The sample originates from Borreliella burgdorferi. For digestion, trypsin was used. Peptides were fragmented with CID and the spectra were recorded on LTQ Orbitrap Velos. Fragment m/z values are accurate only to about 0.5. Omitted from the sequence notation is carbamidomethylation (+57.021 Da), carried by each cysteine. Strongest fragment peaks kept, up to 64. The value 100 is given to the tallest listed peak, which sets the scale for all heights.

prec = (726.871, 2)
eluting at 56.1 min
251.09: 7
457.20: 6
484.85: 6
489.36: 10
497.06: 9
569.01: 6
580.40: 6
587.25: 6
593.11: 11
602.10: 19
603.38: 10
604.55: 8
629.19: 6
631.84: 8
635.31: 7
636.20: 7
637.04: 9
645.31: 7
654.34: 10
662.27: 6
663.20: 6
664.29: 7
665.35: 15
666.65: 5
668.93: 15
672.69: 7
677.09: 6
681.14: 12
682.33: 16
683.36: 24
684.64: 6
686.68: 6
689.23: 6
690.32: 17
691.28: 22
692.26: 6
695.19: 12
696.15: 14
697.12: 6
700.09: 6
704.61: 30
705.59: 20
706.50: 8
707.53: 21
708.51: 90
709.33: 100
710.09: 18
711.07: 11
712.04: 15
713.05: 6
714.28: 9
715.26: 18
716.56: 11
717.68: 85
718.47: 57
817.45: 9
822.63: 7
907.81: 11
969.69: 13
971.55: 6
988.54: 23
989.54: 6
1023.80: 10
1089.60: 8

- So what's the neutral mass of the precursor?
  The expression (m/z − 1.00728) × 2 evaluates to 1451.727 Da.

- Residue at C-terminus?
  Residue: lysine (K).

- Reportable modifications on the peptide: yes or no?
  None.

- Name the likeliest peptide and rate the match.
  YSLTGNTINDINK (confidence 0.99)

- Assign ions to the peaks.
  {"y4": 489.36, "y5": 603.38, "y6": 716.56, "y7": 817.45, "y9": 988.54, "y10": 1089.60, "y11^2": 602.10, "y12^2": 645.31, "b2": 251.09, "y9-NH3": 971.55, "parent-H2O^2": 717.68, "y9 13C": 989.54}

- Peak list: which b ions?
  b2.

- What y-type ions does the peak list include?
  y4, y5, y6, y7, y9, y10, y11 and y12.

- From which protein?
  SIMPL domain-containing protein (BB_K13, O50817), residues 59 to 71.